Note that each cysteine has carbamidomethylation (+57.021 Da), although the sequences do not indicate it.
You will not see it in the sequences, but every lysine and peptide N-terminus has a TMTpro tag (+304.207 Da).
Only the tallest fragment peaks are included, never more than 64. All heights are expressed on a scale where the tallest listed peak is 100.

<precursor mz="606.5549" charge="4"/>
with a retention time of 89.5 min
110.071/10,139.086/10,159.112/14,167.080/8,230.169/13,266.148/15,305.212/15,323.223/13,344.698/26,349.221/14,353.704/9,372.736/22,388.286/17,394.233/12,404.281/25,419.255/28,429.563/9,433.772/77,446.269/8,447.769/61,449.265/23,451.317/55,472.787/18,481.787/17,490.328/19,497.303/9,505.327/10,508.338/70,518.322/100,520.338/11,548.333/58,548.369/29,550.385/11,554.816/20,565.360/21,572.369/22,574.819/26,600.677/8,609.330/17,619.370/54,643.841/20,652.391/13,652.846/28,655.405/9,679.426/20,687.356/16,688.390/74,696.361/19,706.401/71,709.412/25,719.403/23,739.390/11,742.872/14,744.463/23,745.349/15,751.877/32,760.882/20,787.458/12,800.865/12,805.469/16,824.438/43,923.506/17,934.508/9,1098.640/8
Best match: SGVASVESSS(ph)GEAFHVGK (strong, 85%); or SGVASVESS(ph)SGEAFHVGK (very weak, 10%)
PTMs: phosphorylation on S10
Calculated mass: 2422.2027 Da
Explained intensity: 45%
Backbone bonds with an ion: 12 of 17
Cleavage: one end was not made by the enzyme
Residues the ladder does not order: S1-G2, S8-S10, G11-E12, H15-V16
Assignments (best match): imm. H at 110.071, cleaved tag at 305.212, y4 2+ at 372.736, y5 2+ at 446.269, b2 at 449.265, y1 at 451.317, y6 2+ at 481.787, y2-H2O at 490.328, y2 at 508.338, a3 at 520.338, b3 at 548.333, y8 2+ at 574.819, y9-H3PO4 2+ at 609.330, b4 at 619.370, y10-H3PO4 2+ at 652.846, b5-H2O at 688.390, y11-H3PO4 2+ at 696.361, b5 at 706.401, y4 at 744.463, y11 2+ at 745.349, y12-H3PO4 2+ at 760.882, b6-H2O at 787.458, y12-H2O 2+ at 800.865, b6 at 805.469, b7 at 934.508

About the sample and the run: Conditions of this sample: fraction: 1. The peptides result from digestion with trypsin. Fragmentation method: HCD.